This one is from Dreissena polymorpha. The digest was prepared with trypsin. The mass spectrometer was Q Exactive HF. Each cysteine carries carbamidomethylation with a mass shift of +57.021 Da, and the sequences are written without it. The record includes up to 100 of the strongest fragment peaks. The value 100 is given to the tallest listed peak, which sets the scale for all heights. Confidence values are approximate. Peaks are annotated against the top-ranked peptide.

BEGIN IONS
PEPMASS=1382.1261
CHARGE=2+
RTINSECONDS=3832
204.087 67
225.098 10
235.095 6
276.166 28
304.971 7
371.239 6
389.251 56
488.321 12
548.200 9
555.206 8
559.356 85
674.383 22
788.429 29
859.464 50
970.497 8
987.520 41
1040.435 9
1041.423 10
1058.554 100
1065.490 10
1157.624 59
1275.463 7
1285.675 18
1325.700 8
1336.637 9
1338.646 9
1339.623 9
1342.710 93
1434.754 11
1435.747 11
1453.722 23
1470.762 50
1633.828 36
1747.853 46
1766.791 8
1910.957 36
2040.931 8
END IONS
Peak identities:
* 276.166 = y2
* 389.251 = y3
* 488.321 = y4
* 559.356 = y5
* 674.383 = y6
* 788.429 = y7
* 859.464 = y8
* 987.520 = y9
* 1058.554 = y10
* 1157.624 = y11
* 1285.675 = y12
* 1342.710 = y13
* 1470.762 = y14
* 1633.828 = y15
* 1747.853 = y16
* 1910.957 = y17
* 371.239 = y3-H2O
* 970.497 = y9-NH3
* 1453.722 = y14-NH3
* 1275.463 = b11-H2O
* 235.095 = a2
Top hit: MMSTDGTEYNYQGQVAQANDAVLTR
Confidence: very high, 99%
Next best: none
PTMs: none | Monoisotopic mass: 2762.2276 Da | Explained intensity: 80% | Backbone bonds with an ion: 16 of 24 | Species: Dreissena polymorpha | Residues whose order the peaks leave open: M1-E8, T24-R25